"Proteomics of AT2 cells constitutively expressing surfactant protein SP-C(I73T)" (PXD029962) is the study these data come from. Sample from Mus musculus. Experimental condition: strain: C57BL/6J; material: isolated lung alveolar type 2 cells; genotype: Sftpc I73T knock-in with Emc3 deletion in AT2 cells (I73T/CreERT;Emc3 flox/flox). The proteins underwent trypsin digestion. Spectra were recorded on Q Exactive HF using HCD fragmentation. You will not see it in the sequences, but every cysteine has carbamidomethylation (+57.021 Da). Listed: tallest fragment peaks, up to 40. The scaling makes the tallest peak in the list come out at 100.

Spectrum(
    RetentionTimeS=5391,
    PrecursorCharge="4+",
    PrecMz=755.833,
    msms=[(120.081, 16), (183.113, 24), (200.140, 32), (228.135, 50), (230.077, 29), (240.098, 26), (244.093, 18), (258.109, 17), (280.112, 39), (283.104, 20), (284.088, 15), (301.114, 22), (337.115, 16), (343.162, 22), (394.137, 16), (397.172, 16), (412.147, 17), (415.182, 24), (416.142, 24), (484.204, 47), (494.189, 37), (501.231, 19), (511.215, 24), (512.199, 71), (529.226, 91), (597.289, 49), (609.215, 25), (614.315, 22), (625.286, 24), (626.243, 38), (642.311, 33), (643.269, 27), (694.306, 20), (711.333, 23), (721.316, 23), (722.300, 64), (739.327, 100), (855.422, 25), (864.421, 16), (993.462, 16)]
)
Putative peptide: CFCMTDDRVDKTLEQQENFEEVAR, 60%
Fragment annotation:
120.081,Imm-F
280.112,a2
625.286,y10++
864.421,y7
993.462,y8